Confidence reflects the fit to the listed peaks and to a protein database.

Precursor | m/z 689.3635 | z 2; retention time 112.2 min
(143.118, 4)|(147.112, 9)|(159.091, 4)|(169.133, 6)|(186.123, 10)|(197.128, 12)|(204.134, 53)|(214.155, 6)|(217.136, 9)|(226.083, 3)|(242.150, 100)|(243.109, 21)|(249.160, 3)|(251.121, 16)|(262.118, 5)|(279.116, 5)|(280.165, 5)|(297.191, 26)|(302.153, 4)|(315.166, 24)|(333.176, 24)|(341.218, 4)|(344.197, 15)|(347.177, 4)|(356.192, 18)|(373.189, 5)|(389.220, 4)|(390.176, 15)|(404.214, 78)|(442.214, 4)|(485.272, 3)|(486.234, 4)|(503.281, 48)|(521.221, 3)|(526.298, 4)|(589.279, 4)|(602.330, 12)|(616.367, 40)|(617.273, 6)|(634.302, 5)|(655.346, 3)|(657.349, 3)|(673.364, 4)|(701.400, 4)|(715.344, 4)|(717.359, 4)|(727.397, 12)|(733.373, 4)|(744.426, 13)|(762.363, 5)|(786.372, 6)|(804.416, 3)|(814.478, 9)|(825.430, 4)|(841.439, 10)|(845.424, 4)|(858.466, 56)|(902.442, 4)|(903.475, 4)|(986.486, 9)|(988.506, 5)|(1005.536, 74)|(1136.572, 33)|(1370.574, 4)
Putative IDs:
1) AGLMFNQLVAEGK (99%)
Chemical formula: C61H100N16O18S | Calculated mass: 1376.7122 Da | Share of listed intensity explained: 78% | Source protein: Urocanate hydratase (hutU, Q6MJM2) | Location: 418-430 | Order not shown by the fragments: A1-L3
Explained peaks: 242.150: b3, 404.214: y4, 1005.536: y9, 858.466: y8, 204.134: y2, 503.281: y5, 616.367: y6, 1136.572: y10, 333.176: y3, 315.166: y3-H2O, 243.109: NQ internal, 356.192: NQL internal, 251.121: MF-CO internal, 390.176: FNQ internal, 744.426: y7, 727.397: y7-NH3, 186.123: y2-H2O, 841.439: y8-NH3, 147.112: y1, 617.273: b6-NH3, 214.155: a3, 262.118: FN internal, 373.189: b4, 988.506: y9-NH3, 634.302: b6, 762.363: b7, 279.116: MF internal, 302.153: GLM internal, 341.218: QLV internal, 485.272: y5-H2O

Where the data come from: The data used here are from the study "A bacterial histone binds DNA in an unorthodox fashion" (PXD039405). Recorded for this sample: organism: Bdellovibrio bacteriovorus; material: cells; extract: whole cell extract; method: Q Exactive, HCD, 120 min gradient. Proteolysis was carried out with trypsin. The data were collected using HCD fragmentation.